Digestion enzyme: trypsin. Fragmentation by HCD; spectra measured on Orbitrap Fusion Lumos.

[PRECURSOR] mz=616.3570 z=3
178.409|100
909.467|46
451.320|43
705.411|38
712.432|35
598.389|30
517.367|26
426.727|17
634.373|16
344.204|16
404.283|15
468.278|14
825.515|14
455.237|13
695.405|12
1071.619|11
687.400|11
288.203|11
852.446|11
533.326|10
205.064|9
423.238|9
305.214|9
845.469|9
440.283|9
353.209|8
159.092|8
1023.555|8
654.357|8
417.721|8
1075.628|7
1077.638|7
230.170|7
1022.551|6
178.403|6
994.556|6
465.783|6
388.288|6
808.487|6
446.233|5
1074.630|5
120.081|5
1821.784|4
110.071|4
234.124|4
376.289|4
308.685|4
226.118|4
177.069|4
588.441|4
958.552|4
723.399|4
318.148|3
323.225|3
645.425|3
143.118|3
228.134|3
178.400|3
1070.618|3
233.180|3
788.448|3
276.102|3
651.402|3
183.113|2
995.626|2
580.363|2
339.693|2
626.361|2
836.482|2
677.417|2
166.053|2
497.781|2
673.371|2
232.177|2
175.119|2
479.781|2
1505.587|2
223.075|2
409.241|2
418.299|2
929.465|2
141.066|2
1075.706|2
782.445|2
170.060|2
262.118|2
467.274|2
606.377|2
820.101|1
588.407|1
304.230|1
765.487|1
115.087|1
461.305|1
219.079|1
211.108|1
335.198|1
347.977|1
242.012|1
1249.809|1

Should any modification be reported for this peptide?
Yes, the peptide is modified: a TMTpro tag on the N-terminus, oxidation on M5 and a TMTpro tag on K11.

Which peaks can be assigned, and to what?
y1 at 451.320, y2 at 598.389, y3 at 712.432, y4 at 825.515, y6 at 995.626, b1 at 404.283, b2 at 533.326, b3 at 634.373, b4 at 705.411, b5 at 852.446, b6 at 909.467, b7 at 1022.551, y3-NH3 at 695.405, y4-NH3 at 808.487, b4-H2O at 687.400, b5-CH4SO at 788.448, b6-CH4SO at 845.469, b7-CH4SO at 958.552, a1 at 376.289, a3 at 606.377, a4 at 677.417, a7 at 994.556, internal-AM(ox)G at 276.102, internal-M(ox)GL at 318.148, imm(F) at 120.081, intact tag at 305.214, b7 isotope at 1023.555

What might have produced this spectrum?
1) (tmtpro)-VETAM(ox)GLLNFK(tmtpro)	near certain

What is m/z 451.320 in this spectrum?
The signal at m/z 451.320 corresponds to y1, namely the last residue (K), charge 1+.

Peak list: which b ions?
b1, b2, b3, b4, b5, b6 and b7.

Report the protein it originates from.
Citramalyl-CoA lyase, mitochondrial (CLYBL, Q8N0X4), residues 170 to 180.